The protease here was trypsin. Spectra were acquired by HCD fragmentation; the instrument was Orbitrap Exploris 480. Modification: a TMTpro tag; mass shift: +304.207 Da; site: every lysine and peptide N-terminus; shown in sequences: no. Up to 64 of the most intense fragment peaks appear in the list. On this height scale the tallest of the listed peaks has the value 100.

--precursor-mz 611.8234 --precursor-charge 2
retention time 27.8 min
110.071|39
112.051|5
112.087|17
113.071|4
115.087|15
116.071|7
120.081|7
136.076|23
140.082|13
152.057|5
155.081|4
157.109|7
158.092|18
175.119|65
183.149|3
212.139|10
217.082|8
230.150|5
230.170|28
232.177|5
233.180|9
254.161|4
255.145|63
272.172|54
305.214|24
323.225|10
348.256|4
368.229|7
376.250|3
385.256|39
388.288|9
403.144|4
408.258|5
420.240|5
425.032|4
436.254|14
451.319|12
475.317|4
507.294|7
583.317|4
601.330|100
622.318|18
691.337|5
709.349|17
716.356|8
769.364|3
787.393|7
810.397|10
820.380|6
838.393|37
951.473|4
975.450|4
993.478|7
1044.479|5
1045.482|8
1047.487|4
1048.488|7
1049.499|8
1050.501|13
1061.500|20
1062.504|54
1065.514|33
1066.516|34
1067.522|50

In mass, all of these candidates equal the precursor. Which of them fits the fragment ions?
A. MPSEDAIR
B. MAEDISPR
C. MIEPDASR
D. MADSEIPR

D, which is MADSEIPR.

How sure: 99%
Assignments:
* 112.087 = imm. R-NH3
* 157.109 = y1-H2O
* 158.092 = y1-NH3
* 175.119 = y1
* 217.082 = internal SE
* 254.161 = y2-H2O
* 255.145 = y2-NH3
* 272.172 = y2
* 305.214 = intact tag
* 368.229 = y3-NH3
* 385.256 = y3
* 403.144 = internal ADSE
* 408.258 = a1
* 436.254 = b1
* 507.294 = b2
* 583.317 = y5-H2O
* 601.330 = y5
* 622.318 = b3
* 691.337 = b4-H2O
* 709.349 = b4
* 716.356 = y6
* 787.393 = y7
* 810.397 = a5
* 820.380 = b5-H2O
* 838.393 = b5
* 951.473 = b6